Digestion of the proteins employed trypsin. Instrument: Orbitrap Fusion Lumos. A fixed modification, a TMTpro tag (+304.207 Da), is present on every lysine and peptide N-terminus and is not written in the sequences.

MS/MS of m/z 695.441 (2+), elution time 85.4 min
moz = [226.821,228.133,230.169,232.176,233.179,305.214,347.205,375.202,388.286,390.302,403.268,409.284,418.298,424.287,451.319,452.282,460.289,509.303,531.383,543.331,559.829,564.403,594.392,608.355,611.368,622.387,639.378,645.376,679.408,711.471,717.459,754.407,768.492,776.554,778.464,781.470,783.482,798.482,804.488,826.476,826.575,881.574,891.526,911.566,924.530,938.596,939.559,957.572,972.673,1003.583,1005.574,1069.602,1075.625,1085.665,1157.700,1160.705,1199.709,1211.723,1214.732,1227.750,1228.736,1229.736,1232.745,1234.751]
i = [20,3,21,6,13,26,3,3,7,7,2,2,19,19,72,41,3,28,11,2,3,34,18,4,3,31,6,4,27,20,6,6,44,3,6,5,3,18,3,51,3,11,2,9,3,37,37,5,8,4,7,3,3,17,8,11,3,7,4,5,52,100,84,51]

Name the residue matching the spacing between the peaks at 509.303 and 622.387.
The residue mass of leucine or isoleucine (L/I) is 113.084, which matches the gap of 113.084.

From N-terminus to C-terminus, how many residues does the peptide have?
Its length is 7 residues.

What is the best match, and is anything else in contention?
{"FGLGFIK": 0.99}

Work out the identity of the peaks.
{"451.32": "y1", "826.48": "b5", "768.49": "y4", "452.28": "b1", "938.60": "y6", "939.56": "b6", "564.40": "y2", "622.39": "b3", "509.30": "b2", "679.41": "b4", "305.21": "tag ion", "711.47": "y3", "424.29": "a1", "594.39": "a3", "798.48": "a5", "881.57": "y5", "911.57": "a6", "375.20": "int GLGF", "228.13": "int GLG"}

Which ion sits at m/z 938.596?
The ion observed at m/z 938.596 is y6. It represents the last 6 residues (GLGFIK), charge 1+.

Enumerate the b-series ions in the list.
b1, b2, b3, b4, b5 and b6.

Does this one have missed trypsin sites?
There are none.

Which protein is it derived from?
Uncharacterized protein (Bd1320, Q6MND8), residues 117 to 123.